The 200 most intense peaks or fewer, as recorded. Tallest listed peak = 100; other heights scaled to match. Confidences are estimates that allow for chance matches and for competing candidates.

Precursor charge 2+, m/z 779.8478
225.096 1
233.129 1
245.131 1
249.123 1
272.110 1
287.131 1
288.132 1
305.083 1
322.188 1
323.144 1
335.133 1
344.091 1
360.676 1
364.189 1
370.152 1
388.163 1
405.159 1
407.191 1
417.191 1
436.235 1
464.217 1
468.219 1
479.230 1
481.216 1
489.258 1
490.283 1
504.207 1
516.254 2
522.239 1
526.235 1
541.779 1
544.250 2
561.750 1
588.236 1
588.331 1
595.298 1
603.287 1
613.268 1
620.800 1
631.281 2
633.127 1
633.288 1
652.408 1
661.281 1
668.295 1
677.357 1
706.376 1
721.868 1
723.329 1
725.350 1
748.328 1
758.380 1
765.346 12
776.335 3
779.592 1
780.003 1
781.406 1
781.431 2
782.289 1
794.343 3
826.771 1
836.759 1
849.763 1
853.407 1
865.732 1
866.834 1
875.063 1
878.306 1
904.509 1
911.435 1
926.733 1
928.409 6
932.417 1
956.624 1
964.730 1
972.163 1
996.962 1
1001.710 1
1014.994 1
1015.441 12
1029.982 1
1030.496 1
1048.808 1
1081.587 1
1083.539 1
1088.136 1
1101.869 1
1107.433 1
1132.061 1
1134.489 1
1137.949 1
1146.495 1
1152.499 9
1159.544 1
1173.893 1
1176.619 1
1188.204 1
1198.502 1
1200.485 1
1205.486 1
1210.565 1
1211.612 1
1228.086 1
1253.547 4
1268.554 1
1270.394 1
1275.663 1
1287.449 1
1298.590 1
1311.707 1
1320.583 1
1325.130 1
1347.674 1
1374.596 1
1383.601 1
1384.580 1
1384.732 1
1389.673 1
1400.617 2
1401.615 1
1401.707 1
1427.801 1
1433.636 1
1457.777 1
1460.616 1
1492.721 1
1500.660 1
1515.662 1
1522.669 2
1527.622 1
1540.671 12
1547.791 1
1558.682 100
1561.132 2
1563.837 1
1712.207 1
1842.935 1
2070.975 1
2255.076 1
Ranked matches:
- GTFTHSYPFC[Carbamidomethyl]WR	99%
Chemical formula: C73H95N19O18S
Calculated mass: 1557.6823 Da
Mass error: -0.8 ppm
Intensity explained: 73%
Source protein: Isoleucine--tRNA ligase, cytoplasmic (Iars1, Q8BU30)
Protein positions: 391-402
Organism: Mus musculus
Peptide ends: one end was not made by the enzyme
Fragment matches: 1558.68 -> p, 1015.44 -> y7, 765.35 -> y5, 1152.50 -> y8, 928.41 -> y6, 1253.55 -> y9, 794.34 -> b7, 776.34 -> b7-H2O, 631.28 -> b6, 544.25 -> b5, 516.25 -> a5, 1400.62 -> y10, 1134.49 -> y8-H2O, 613.27 -> b6-H2O, 603.29 -> a6, 407.19 -> b4, 668.30 -> y4, 526.24 -> b5-H2O, 288.13 -> b3-H2O, 388.16 -> int(HSY), 405.16 -> int(PFC[Carbamidomethyl]), 1384.58 -> b11, 370.15 -> int(HSY-H2O), 1198.50 -> b10, 1401.62 -> y10 13C

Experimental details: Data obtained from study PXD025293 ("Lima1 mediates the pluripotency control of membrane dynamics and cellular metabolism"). The biological material was derived from Mus musculus. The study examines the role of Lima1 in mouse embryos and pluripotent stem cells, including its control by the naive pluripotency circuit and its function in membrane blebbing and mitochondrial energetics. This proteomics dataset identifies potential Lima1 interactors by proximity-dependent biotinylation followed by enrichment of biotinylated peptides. Conditions of this sample: treatment: proximity-dependent biotinylation of Lima1 interactors; extract: anti-biotin antibody enrichment of biotinylated peptides. The sample was digested using trypsin. Analysis was carried out on timsTOF Pro. Processing: isotope clusters collapsed and converted to charge 1; other peaks left as measured.